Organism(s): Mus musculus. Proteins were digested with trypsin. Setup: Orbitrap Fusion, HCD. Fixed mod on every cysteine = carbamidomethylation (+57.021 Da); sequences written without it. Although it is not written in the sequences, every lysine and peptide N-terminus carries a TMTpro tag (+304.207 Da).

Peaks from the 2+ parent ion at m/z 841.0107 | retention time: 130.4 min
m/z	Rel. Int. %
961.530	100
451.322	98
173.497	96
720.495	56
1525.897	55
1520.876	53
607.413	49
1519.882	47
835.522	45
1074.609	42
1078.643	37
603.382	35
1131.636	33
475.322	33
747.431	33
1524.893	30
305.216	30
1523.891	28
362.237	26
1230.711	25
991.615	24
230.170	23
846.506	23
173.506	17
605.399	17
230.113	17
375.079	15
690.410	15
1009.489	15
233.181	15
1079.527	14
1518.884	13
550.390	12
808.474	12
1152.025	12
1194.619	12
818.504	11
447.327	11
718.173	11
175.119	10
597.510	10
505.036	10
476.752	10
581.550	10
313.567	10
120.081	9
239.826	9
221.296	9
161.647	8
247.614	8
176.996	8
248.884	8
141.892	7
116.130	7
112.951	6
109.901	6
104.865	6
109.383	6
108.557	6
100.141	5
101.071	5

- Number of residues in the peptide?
  The peptide is 11 residues long.

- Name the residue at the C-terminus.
  Lysine [K].

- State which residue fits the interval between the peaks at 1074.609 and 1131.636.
  It works out to 57.027, which fits glycine (G) (residue mass 57.021).

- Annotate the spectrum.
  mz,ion
451.322,y1
550.390,y2
607.413,y3
720.495,y4
835.522,y5
991.615,y7
1078.643,y8
362.237,b1
475.322,b2
603.382,b3
690.410,b4
747.431,b5
846.506,b6
961.530,b7
1074.609,b8
1131.636,b9
1230.711,b10
818.504,y5-NH3
447.327,a2
101.071,Imm-Q
305.216,cleaved tag

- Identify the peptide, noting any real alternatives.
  {"GLQSGVDIGVK": 0.99}

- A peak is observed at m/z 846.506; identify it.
  The identity of the m/z 846.506 peak is b6: the first 6 residues (GLQSGV), charge 1+.

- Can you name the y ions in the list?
  y1, y2, y3, y4, y5, y7 and y8.

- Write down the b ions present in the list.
  b1, b2, b3, b4, b5, b6, b7, b8, b9 and b10.

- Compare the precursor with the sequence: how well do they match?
  The calculated value is m/z 841.0106, and the resulting error is +0.1 ppm.